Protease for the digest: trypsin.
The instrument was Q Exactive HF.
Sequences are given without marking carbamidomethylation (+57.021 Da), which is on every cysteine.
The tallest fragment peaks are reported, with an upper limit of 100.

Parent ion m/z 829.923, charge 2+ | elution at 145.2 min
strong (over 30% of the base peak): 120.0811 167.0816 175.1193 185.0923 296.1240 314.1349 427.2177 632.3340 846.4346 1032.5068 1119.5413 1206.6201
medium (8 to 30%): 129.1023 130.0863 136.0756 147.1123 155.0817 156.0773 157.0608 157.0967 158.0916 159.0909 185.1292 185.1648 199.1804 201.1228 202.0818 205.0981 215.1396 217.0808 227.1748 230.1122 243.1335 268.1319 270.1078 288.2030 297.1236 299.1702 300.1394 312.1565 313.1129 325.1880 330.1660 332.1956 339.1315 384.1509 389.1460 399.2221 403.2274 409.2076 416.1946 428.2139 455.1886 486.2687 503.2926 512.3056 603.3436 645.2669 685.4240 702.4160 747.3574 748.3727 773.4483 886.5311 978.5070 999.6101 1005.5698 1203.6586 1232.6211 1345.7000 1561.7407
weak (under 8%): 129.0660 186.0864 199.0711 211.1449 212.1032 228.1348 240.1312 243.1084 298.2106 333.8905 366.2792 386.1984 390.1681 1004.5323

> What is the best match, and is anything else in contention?
PSELLSWVDETNLR
Probability: 0.99
Other possibilities: none in contention

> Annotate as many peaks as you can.
314.1349 = b3 | 1119.5413 = y9 | 296.1240 = b3-H2O | 427.2177 = b4 | 632.3340 = y5 | 185.0923 = b2 | 175.1193 = y1 | 167.0816 = b2-H2O | 846.4346 = y7 | 1032.5068 = y8 | 157.0967 = a2 | 747.3574 = y6 | 1232.6211 = y10 | 503.2926 = y4 | 399.2221 = a4 | 330.1660 = int(SEL) | 159.0909 = immonium W | 201.1228 = int(LS) | 215.1396 = int(EL-CO) | 217.0808 = int(SE) | 243.1335 = int(EL) | 1345.7000 = y11 | 158.0916 = y1-NH3 | 409.2076 = b4-H2O | 227.1748 = int(LL) | 312.1565 = int(SEL-H2O) | 199.1804 = int(LL-CO) | 288.2030 = y2 | 486.2687 = y4-NH3 | 199.0711 = int(SE-H2O) | 228.1348 = int(NL)

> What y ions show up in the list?
y1, y2, y4, y5, y6, y7, y8, y9, y10 and y11.

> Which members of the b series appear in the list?
b2, b3 and b4.

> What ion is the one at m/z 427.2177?
Ion b4 is the peak at m/z 427.2177: the first 4 residues (PSEL), charge 1+.

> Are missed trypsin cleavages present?
No missed sites.